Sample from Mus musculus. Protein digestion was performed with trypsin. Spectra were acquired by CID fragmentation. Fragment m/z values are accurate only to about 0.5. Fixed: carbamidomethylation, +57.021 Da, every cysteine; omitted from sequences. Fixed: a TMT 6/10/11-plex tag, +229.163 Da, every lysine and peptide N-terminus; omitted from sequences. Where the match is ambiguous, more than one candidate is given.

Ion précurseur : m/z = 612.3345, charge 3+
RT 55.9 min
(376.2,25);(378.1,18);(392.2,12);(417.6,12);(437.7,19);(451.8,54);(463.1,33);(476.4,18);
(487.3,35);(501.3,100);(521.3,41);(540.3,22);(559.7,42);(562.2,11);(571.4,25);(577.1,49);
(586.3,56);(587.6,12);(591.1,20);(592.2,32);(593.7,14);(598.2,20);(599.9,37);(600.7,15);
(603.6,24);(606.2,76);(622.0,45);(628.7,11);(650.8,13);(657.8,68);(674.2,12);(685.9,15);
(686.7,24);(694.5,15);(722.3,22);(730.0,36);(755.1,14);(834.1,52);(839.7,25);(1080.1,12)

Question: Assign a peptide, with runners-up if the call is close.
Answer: {"KAPFVPTDECGR": "secure, 99%"}

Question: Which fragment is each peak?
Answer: y3 = 392.2, y4 = 521.3, y7^2+ = 417.6, b1 = 587.6, b3^2+ = 378.1, b4^2+ = 451.8, b5^2+ = 501.3, b8^2+ = 657.8, b9^2+ = 722.3

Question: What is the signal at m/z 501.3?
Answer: m/z 501.3 represents b5^2+, namely the first 5 residues (KAPFV), charge 2+.

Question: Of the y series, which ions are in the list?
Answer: y3, y4 and y7.